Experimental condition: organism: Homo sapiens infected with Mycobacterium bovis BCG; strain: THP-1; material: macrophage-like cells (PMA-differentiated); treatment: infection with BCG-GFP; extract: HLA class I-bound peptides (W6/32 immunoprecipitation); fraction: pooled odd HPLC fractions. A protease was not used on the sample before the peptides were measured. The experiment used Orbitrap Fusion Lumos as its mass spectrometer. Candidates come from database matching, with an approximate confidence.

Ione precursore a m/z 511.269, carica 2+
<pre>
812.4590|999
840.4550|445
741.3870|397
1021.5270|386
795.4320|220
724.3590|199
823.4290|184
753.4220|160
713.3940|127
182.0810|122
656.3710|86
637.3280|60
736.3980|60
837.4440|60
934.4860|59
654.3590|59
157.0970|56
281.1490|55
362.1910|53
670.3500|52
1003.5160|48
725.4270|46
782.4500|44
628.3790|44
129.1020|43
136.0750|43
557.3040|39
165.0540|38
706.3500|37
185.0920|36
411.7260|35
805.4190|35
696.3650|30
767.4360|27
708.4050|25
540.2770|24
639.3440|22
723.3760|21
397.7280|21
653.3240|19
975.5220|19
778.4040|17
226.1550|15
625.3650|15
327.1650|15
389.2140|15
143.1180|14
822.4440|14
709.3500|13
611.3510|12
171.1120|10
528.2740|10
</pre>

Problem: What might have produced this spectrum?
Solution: SPKKDNAVY
Confidence in the match: probable
Not ruled out: SPERLSAVY, outside chance
More than one peptide fits the precursor and some of the fragments.

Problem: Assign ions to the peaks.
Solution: 136.0750 Imm-Y, 143.1180 internal AV-CO, 157.0970 a2, 171.1120 internal AV, 182.0810 y1, 185.0920 b2, 226.1550 internal PK, 281.1490 y2, 327.1650 b6-NH3^2+, 362.1910 b7-H2O^2+, 411.7260 b8-H2O^2+, 653.3240 b6-NH3, 654.3590 internal PKKDNA, 670.3500 b6, 709.3500 y6, 713.3940 a7, 723.3760 b7-H2O, 724.3590 b7-NH3, 741.3870 b7, 812.4590 a8, 822.4440 b8-H2O, 823.4290 b8-NH3, 837.4440 y7, 840.4550 b8, 1021.5270 parent

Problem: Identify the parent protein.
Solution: Zinc finger protein 341 (ZNF341, Q9BYN7, Homo sapiens), residues 532 to 540.

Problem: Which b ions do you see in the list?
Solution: b2, b6, b7 and b8.

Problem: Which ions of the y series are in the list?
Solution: y1, y2, y6 and y7.